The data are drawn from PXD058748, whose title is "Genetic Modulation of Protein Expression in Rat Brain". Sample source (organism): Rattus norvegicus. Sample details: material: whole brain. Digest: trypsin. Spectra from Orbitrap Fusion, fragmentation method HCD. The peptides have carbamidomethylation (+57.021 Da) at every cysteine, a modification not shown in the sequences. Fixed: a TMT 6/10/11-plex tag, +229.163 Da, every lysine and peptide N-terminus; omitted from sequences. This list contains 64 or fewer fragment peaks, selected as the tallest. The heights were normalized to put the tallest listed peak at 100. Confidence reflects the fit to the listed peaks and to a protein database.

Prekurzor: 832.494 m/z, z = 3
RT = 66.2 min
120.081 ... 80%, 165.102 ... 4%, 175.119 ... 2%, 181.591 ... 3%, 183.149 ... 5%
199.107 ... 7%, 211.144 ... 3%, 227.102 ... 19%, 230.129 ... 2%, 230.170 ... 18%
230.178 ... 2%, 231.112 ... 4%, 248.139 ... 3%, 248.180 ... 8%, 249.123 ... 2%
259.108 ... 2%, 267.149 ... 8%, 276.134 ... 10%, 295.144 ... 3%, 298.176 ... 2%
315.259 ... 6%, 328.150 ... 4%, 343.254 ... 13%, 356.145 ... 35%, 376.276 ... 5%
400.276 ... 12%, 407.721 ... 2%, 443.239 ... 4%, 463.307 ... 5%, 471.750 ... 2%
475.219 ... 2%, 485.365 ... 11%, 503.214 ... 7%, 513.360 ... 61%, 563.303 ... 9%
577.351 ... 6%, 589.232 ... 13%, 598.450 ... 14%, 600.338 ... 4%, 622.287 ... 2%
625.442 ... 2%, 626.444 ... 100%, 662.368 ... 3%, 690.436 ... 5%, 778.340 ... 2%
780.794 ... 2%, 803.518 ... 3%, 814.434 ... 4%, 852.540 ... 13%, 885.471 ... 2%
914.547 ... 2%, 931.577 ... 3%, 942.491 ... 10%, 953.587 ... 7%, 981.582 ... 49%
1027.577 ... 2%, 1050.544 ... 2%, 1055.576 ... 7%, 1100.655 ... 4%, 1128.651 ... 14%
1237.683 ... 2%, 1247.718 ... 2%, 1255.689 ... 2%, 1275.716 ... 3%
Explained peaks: {"tag ion": 230.170, "b1": 343.254, "b7": 942.491, "b8": 1055.576, "y3": 577.351, "a1": 315.259, "y4": 690.436, "y1": 376.276, "y2": 463.307, "b5": 814.434, "b3": 600.338, "y5": 803.518, "y6": 931.577, "b6": 885.471, "b10": 1255.689, "b10-H2O": 1237.683, "y6-NH3": 914.547, "a8": 1027.577}
Candidate sequences:
- IPCVDAGLISPLVQLLNSK (0.90)
Modified residues: only the fixed ones | Bond coverage: 13 of 18 | Protein: Rap1 GTPase-GDP dissociation stimulator 1 (Rap1gds1, A0A0G2K1D2) | Neutral mass: 2494.460 Da